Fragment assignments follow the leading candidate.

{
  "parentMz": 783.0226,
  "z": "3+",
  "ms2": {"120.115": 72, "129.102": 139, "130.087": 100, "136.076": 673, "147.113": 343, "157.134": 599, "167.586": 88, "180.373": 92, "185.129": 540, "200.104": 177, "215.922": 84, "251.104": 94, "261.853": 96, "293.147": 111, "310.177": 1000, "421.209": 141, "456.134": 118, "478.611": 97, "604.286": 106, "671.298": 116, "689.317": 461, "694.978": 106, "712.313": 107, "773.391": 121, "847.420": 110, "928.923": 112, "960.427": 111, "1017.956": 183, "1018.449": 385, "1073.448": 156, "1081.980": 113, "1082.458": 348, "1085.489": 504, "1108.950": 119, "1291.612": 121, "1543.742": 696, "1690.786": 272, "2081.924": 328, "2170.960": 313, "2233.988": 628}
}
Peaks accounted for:
147.113 → y1
310.177 → y2
689.317 → y5
1690.786 → y13
960.427 → y15++
1017.956 → y16++
1081.980 → y17++
2233.988 → y18
185.129 → b2
1543.742 → b13
129.102 → y1-H2O
130.087 → y1-NH3
293.147 → y2-NH3
421.209 → y3-H2O
671.298 → y5-H2O
1073.448 → y17-NH3++
157.134 → a2
200.104 → internal AQ
251.104 → internal SY
136.076 → Y immonium
1018.449 → y16++ 13C
Assignment: IAQDNDM[Oxidation]PRPEIFDSYEYK
Reliability: 0.99
Other contenders: none in contention
Mods: oxidation on M7
Chemical formula: C103H151N25O36S
Theoretical neutral mass: 2346.0474 Da
Backbone bonds with an ion: 9 of 18
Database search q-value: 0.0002
Source protein: Carnitine O-palmitoyltransferase 2, mitochondrial (LOC113497138, A0A7E5VVG3)
Protein positions: 561-579
Taxon: Trichoplusia ni
Precursor neutral mass: 2346.046 Da

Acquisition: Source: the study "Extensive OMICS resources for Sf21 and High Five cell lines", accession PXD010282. The study's record names Spodoptera frugiperda and Trichoplusia ni. Experimental condition: strain: High Five; material: cells; extract: tryptic peptides, high pH reversed-phase prefractionated; method: MaxQuant Andromeda peak list, HCD FTMS. Cleaved with trypsin. Peaks come from MaxQuant's processed lists, in which most multiply charged fragments are given as 1+.